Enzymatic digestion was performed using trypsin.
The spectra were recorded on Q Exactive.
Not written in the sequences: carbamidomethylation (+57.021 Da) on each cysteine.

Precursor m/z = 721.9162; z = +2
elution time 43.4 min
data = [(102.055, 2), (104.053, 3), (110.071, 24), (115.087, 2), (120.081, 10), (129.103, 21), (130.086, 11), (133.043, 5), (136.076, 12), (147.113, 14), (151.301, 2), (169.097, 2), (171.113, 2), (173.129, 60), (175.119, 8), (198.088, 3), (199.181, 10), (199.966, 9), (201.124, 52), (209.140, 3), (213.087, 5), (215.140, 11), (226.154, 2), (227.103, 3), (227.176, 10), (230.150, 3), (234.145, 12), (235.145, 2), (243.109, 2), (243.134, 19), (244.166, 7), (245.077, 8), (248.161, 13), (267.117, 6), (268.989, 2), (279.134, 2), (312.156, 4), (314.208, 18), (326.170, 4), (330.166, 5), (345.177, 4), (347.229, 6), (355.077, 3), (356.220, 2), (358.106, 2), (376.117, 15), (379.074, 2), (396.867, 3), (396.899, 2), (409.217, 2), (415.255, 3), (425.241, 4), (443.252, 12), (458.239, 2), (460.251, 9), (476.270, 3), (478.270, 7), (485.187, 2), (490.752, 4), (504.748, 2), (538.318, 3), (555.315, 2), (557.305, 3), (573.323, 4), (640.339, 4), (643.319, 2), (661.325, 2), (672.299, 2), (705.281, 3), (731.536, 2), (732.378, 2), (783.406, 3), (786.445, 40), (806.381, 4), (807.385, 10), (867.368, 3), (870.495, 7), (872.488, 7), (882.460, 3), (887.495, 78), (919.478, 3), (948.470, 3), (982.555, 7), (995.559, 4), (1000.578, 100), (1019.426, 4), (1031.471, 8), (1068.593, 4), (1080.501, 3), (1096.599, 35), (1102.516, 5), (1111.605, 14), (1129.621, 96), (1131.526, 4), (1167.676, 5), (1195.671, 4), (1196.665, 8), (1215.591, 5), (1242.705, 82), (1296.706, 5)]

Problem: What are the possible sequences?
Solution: {"SLLELTGRPEVTK": "99%"}

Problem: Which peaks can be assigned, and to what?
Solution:
1000.578	y(9)
1129.621	y(10)
1242.705	y(11)
887.495	y(8)
173.129	a(2)
201.124	b(2)
786.445	y(7)
1096.599	b(10)
129.103	y(1)-H2O
243.134	int(LE)
314.208	b(3)
147.113	y(1)
1111.605	y(10)-H2O
248.161	y(2)
443.252	b(4)
130.086	y(1)-NH3
215.140	int(LT)
199.181	int(LL-CO)
227.176	int(LL)
347.229	y(3)
1167.676	a(11)
330.166	int(EVT)
1296.706	b(12)
573.323	y(5)
425.241	b(4)-H2O
326.170	int(PEV)
1195.671	b(11)
312.156	int(EVT-H2O)
415.255	a(4)
227.103	int(PE)
230.150	y(2)-H2O
538.318	b(5)-H2O
476.270	y(4)
555.315	y(5)-H2O
102.055	immonium E
356.220	int(LLE)

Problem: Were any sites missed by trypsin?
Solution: Missed cleavages: none.